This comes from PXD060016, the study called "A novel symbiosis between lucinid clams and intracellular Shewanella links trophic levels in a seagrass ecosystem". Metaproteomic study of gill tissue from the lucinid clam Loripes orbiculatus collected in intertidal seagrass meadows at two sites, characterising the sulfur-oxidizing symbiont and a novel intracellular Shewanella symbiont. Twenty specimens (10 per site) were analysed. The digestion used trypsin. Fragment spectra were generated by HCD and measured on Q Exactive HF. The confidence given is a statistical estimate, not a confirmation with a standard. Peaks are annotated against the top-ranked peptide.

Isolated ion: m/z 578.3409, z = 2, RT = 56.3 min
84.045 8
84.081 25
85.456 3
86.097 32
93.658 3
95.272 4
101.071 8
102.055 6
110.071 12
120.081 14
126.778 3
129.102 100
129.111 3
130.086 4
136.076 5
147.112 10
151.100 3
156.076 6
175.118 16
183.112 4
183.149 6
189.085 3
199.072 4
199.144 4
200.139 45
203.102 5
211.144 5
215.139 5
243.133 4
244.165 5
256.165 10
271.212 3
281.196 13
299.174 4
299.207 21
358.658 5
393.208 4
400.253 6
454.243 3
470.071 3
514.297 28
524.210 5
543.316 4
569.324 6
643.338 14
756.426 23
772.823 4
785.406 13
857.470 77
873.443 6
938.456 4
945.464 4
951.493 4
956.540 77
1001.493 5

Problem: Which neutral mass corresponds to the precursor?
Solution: Take the m/z, subtract 1.00728, multiply what remains by 2, and you get 1154.667 Da.

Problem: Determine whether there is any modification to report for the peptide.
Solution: Modifications to report: none.

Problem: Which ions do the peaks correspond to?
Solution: imm(E-H2O) (84.045), imm(K-NH3) (84.081), imm(L/I) (86.097), imm(E) (102.055), y1 (175.118), b2-NH3 (183.112), int. PL-CO (183.149), b2 (200.139), int. PL (211.144), int. TL (215.139), int. LE (243.133), a3 (271.212), b3-H2O (281.196), b3 (299.207), b4 (400.253), y4 (514.297), y5 (643.338), y6 (756.426), y7 (857.470), y8 (956.540)

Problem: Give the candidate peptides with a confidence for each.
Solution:
1. AKVTLEPLER (99%)

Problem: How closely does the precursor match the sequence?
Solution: That is an error of +1.1 ppm, since the calculated m/z is 578.3402.

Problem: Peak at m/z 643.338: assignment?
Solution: At m/z 643.338: y5, corresponding to the last 5 residues (EPLER), charge 1+.